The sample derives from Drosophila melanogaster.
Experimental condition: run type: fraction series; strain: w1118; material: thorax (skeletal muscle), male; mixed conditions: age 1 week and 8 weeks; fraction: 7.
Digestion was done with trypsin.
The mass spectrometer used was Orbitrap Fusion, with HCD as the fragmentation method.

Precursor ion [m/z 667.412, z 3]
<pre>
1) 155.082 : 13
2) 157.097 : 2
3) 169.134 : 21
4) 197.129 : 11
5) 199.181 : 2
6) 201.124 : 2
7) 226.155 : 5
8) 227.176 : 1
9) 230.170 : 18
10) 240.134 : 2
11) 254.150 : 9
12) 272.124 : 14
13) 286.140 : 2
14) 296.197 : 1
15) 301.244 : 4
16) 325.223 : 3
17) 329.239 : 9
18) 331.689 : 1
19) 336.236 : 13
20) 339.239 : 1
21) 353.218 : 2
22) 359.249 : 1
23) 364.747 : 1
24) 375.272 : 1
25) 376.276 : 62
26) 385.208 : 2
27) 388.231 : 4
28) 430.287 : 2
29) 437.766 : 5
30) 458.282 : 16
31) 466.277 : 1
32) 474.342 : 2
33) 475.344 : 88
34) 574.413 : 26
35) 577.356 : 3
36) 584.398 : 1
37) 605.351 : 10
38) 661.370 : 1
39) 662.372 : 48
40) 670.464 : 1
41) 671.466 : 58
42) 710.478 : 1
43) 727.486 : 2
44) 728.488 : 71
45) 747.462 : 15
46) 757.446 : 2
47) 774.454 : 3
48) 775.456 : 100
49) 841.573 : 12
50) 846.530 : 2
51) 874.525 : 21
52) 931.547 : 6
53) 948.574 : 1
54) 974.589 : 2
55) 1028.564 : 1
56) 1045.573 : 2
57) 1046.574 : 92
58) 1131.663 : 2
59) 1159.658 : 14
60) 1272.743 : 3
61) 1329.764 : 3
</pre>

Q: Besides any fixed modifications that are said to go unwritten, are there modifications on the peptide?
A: Yes, it bears a TMT 6/10/11-plex tag on the N-terminus and a TMT 6/10/11-plex tag on K15.

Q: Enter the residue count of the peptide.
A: Number of residues: 15.

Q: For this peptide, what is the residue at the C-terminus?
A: K = lysine.

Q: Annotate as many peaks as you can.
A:
376.276 → y1
475.344 → y2
574.413 → y3
671.466 → y4
336.236 → y4^2+
728.488 → y5
364.747 → y5^2+
841.573 → y6
329.239 → b1
458.282 → b2
605.351 → b3
662.372 → b4
775.456 → b5
874.525 → b6
931.547 → b7
1046.574 → b8
1159.658 → b9
1272.743 → b10
1329.764 → b11
359.249 → y1-17
757.446 → b5-18
1028.564 → b8-18
301.244 → a1
430.287 → a2
577.356 → a3
747.462 → a5
846.530 → a6
1131.663 → a9
155.082 → int GP
157.097 → int VG
169.134 → int PV-28
197.129 → int PV
199.181 → int LL-28
227.176 → int LL
254.150 → int GPV
272.124 → int VGD
286.140 → int GDL
296.197 → int PVV
353.218 → int GPVV
385.208 → int LVGD
230.170 → tag ion

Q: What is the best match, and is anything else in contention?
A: [+229.1629]-VEFGLVGDLLGPVVK[+229.1629] - near certain, 99%